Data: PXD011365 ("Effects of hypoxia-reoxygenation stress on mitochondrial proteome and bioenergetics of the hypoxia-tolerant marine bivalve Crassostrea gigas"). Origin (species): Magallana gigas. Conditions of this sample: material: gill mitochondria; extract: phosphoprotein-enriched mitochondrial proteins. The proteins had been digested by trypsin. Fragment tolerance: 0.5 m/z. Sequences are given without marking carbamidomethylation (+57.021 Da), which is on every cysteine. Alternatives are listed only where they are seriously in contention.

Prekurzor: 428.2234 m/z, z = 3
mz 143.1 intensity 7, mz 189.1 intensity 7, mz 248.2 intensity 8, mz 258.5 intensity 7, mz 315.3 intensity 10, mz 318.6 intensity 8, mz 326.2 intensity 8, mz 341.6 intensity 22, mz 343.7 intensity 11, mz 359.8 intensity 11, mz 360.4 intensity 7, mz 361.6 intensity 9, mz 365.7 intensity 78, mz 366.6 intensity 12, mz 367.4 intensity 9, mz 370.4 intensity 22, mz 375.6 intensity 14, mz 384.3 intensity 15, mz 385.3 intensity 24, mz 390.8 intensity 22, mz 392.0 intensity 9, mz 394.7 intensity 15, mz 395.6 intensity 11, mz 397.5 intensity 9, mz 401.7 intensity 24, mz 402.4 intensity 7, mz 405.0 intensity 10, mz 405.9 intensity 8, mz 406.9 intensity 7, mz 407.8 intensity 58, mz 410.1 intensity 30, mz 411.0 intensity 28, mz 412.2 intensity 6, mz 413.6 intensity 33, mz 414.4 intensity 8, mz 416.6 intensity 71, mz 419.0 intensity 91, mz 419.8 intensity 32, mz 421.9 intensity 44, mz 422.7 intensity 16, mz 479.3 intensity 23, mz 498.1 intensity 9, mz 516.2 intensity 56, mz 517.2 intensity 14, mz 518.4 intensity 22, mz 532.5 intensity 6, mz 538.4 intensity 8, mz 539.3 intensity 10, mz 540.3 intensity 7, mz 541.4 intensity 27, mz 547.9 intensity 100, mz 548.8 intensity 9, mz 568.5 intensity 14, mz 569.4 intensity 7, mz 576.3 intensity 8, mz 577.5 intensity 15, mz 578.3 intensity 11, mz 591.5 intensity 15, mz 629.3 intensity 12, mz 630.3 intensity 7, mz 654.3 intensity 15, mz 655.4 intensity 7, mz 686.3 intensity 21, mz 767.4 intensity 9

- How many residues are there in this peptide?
  11 residues.

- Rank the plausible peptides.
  {"TSHITNLMHTK": 0.99}

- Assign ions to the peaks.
  y9^2+ = 547.9, y9^3+ = 365.7, y4 = 516.2, y3 = 385.3, y8^2+ = 479.3, b9^2+ = 518.4, b7^2+ = 384.3, y10^2+ = 591.5, b6 = 654.3, y4 13C = 517.2, y5 = 629.3, y5^2+ = 315.3, b7 = 767.4, y2 = 248.2, b3 = 326.2, b2 = 189.1, b6 13C = 655.4

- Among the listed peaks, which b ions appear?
  b2, b3, b6, b7 and b9.

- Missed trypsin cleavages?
  Count: 0.